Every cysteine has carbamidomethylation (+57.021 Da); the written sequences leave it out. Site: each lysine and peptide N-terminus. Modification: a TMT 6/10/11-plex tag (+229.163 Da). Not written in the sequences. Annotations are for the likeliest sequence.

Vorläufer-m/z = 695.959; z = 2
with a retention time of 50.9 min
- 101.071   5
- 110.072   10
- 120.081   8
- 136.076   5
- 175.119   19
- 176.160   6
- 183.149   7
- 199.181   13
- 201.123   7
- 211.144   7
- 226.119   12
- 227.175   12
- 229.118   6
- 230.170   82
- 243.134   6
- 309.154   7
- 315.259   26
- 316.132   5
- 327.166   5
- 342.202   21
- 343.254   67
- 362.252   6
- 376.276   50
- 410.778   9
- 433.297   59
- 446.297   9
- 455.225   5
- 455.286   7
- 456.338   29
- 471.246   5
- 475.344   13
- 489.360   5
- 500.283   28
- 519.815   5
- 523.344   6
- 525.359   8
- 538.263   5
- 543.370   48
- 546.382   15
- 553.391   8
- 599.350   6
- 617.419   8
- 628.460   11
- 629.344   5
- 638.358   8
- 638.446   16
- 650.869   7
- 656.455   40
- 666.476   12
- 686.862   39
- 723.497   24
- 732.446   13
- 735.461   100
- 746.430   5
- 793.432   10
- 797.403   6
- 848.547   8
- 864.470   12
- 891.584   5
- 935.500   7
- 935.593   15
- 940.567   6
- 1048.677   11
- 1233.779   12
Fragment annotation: Imm-Y 136.076 | int. IP-CO 183.149 | int. IS 201.123 | int. IP 211.144 | cleaved tag 230.170 | a_1+ 315.259 | b_1+ 343.254 | y_1+ 376.276 | b_2+ 456.338 | y_2+ 475.344 | b_3-H2O+ 525.359 | b_3+ 543.370 | a_4+ 628.460 | b_4-H2O+ 638.446 | b_4+ 656.455 | y_4+ 735.461 | y_5+ 848.547
Proposed peptides:
1. LISIPYVK 99%
Matched intensity: 50%
Bonds covered: 6 of 7
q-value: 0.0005
Protein: Asp/Glu/hydantoin racemase (DQK91_05245, A0A6P1ZKF1)
Position in protein: 90-97
Neutral mass: 1389.903 Da
Probable co-eluting peptide: IPLLGPAM[Oxidation]LAAGHVPIDR (3+, m/z 696.07): y_1+ 175.119 | y_4+ 500.283 | b_3+ 553.391 | y_5+ 599.350 | b_4+ 666.476 | b_5+ 723.497 | y_7+ 793.432 | y_8+ 864.470 | b_7+ 891.584 | y_9+ 935.500

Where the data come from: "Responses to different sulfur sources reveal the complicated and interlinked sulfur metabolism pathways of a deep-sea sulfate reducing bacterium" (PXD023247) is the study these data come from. Species sampled: Oceanidesulfovibrio marinus. For digestion, trypsin was used. Recorded with HCD fragmentation (instrument: Q Exactive Plus).